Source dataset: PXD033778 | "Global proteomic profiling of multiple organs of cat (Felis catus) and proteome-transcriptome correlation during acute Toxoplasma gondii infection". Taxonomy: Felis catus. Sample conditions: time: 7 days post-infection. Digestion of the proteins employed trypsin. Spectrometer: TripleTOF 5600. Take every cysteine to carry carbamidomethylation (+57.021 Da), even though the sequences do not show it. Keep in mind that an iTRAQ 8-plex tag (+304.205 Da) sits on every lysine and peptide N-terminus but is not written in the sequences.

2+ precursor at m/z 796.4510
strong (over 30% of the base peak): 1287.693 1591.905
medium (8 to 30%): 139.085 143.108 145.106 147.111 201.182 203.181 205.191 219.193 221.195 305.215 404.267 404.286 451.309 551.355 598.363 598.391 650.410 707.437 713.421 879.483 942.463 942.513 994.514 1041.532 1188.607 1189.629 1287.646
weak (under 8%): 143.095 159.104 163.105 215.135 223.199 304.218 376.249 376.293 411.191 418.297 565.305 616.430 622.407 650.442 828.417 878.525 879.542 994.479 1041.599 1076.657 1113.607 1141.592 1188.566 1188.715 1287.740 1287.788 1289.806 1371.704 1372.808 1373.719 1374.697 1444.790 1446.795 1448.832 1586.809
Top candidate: VFVGGDDFK
Match probability: 0.99
Modified residues: only the fixed ones
Precursor error: +0.5 ppm
Backbone bonds with an ion: 7 of 8
Precursor neutral mass: 1590.887 Da
Residues the ladder does not order: G5-D6
Peak labels: 305.215 is cleaved tag | 376.293 is a1 | 404.286 is b1 | 551.355 is b2 | 598.391 is y2 | 650.410 is b3 | 707.437 is b4 | 713.421 is y3 | 879.483 is b6 | 994.514 is b7 | 1041.532 is y7 | 1141.592 is b8 | 1188.607 is y8